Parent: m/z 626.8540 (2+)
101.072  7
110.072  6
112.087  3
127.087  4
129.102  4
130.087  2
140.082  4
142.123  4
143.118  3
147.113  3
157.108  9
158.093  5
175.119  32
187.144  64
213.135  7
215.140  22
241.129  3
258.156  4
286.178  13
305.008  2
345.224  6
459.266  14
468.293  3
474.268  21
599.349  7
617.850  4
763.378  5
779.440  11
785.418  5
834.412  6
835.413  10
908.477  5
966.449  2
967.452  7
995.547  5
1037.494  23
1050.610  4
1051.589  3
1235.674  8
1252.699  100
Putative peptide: RTPIPVDEAVR
Posterior probability: 99%
Close rivals: nothing close
PTMs: none; Elemental formula: C54H93N17O17; Calculated monoisotopic mass: 1251.6935 Da; Backbone bonds with an ion: 5 of 10; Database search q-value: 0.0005
Explained peaks:
- 175.119: y1 +R
- 345.224: y3 +AV
- 474.268: y4 +E
- 785.418: y7 +PVD
- 995.547: y9 +PI
- 258.156: b2 +RT
- 468.293: b4 +PI
- 779.440: b7 +PVD
- 908.477: b8 +E
- 157.108: y1-H2O
- 158.093: y1-NH3
- 241.129: b2-NH3
- 617.850: precursor-H2O²⁺
- 1252.699: precursor
- 112.087: immonium R-NH3

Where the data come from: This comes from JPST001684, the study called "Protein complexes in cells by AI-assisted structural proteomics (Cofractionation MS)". Species sampled: Bacillus subtilis subsp. subtilis str. 168. Sample conditions: strain: 168. Digestion: trypsin. Instrument: Q Exactive.